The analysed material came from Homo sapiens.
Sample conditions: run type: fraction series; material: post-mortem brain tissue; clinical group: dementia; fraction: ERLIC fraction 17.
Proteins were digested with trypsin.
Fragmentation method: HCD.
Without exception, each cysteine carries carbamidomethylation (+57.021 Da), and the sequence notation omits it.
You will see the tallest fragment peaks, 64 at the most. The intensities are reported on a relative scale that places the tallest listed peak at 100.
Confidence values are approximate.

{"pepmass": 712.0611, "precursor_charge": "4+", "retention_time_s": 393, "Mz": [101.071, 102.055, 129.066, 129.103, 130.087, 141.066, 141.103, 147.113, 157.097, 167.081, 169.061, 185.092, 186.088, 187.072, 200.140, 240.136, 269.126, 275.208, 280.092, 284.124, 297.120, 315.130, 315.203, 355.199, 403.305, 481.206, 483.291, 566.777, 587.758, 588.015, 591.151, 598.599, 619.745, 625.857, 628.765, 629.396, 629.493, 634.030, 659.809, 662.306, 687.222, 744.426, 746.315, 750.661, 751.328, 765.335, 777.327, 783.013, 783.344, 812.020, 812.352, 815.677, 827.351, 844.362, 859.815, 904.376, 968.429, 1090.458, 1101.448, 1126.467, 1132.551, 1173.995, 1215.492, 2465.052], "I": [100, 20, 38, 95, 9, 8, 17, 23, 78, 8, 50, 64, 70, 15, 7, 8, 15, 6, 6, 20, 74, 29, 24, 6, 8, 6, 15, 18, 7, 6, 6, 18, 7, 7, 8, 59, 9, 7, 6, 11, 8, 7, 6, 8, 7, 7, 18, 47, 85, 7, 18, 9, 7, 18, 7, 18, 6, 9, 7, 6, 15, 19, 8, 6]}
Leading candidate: EGQPSPADEKGNDSDGEGESDDPEKKK
Estimated confidence: 0.90
Not ruled out: none in contention
Modifications: none
Error: -0.6 ppm
Intensity explained: 59%
Protein's organism: Homo sapiens
Measured neutral mass: 2844.215 Da
Assigned peaks: 147.113 y1; 275.208 y2; 403.305 y3; 629.396 y5; 315.203 y5++; 744.426 y6; 1132.551 y10; 566.777 y10++; 659.809 y12++; 750.661 y21+++; 783.013 y22+++; 812.020 y23+++; 844.362 y24+++; 187.072 b2; 315.130 b3; 129.103 y1-H2O; 130.087 y1-NH3; 169.061 b2-H2O; 297.120 b3-H2O; 481.206 b5-H2O; 102.055 a1; 284.124 int. PAD; 355.199 int. PEK; 483.291 int. PEKK; 101.071 Imm-Q; 783.344 y22+++ isotope; 812.352 y23+++ isotope